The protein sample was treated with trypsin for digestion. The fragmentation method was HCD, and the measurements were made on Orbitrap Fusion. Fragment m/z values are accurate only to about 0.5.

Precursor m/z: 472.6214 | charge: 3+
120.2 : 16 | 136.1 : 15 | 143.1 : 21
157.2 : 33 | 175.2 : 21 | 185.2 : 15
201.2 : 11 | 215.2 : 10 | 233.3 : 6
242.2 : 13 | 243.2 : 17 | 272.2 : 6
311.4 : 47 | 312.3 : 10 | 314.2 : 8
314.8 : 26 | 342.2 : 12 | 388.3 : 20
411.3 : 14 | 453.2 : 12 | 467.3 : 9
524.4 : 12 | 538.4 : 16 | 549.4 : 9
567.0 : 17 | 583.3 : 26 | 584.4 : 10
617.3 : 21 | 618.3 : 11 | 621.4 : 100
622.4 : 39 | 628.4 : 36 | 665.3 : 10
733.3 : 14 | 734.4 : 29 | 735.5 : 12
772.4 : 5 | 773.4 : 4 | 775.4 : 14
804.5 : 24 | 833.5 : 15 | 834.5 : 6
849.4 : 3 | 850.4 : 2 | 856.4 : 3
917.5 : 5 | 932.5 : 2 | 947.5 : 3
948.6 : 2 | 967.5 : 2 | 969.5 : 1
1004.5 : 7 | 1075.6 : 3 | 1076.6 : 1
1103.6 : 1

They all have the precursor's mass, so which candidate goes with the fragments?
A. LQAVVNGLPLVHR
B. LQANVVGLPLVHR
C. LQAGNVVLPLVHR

Best fit: C
Matched b and y ions by option: 11 for A, 9 for B and 13 for C.

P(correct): 0.99
Marked peaks:
175.2 y_1
411.3 y_3
524.4 y_4
621.4 y_5
311.4 y_5++
734.4 y_6
833.5 y_7
932.5 y_8
1103.6 y_10
242.2 b_2
583.3 b_6
665.3 b_7-NH3
342.2 a_4 or b_7++
467.3 b_5-NH3 or y_8++
584.4 b_6 13C
622.4 y_5 13C
735.5 y_6 13C
834.5 y_7 13C